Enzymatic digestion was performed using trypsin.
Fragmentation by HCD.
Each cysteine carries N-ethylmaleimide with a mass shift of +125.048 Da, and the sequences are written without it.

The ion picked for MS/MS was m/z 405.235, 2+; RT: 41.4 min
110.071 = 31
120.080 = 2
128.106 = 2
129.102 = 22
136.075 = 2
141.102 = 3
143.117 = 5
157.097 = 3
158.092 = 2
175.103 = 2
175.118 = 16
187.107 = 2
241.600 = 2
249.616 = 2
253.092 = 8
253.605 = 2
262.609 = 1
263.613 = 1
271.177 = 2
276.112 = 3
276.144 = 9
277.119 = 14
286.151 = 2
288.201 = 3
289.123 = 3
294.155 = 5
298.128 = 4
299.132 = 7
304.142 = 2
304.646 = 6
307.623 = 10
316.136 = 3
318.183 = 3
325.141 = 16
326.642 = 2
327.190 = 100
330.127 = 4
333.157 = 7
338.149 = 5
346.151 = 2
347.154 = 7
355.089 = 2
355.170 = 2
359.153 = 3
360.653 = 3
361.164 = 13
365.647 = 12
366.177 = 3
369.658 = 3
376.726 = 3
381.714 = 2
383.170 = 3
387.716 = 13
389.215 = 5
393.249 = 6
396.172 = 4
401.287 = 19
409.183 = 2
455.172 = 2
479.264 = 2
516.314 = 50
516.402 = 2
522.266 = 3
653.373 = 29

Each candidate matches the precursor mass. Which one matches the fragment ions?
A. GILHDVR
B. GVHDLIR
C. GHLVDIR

B.

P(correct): 0.99
Peaks accounted for:
y1 175.118
y2 288.201
y3 401.287
y4 516.314
y5 653.373
y5++ 327.190
y6++ 376.726
b2 157.097
b3 294.155
b4 409.183
b5 522.266
b6++ 318.183
y1-NH3 158.092
y2-NH3 271.177
b3-H2O 276.144
a2 129.102
int(HD) 253.092
int(HDL) 366.177
int(HDLI) 479.264
imm H 110.071